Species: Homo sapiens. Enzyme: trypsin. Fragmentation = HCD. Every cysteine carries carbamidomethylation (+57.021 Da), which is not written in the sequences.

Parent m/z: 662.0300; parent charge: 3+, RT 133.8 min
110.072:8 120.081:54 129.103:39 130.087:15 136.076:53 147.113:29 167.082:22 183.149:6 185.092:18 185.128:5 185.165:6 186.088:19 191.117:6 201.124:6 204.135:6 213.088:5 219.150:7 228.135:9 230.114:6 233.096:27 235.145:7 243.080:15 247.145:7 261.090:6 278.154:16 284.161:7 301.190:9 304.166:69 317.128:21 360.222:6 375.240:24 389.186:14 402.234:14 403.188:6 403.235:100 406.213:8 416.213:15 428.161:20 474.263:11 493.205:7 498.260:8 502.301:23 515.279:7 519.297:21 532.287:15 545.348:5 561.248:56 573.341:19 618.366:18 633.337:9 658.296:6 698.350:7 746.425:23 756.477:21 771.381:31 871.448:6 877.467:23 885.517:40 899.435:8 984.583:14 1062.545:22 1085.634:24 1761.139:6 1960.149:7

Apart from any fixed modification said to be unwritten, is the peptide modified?
No, there is none to report.

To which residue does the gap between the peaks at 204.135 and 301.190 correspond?
The step is 97.055; proline (P) has residue mass 97.053 and matches it.

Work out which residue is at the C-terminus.
Lysine (K).

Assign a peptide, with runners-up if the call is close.
#1 RMSGEPIQTVESIRVPGK 99%

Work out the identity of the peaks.
147.11 [y1]; 204.14 [y2]; 301.19 [y3]; 756.48 [y7]; 885.52 [y8]; 984.58 [y9]; 1085.63 [y10]; 561.25 [b5]; 658.30 [b6]; 771.38 [b7]; 899.44 [b8]; 129.10 [y1-H2O]; 130.09 [y1-NH3]; 284.16 [y3-NH3]; 871.45 [a8]

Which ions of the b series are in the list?
b5, b6, b7 and b8.

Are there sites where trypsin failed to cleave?
Yes: after R1 and R14 (2 in all).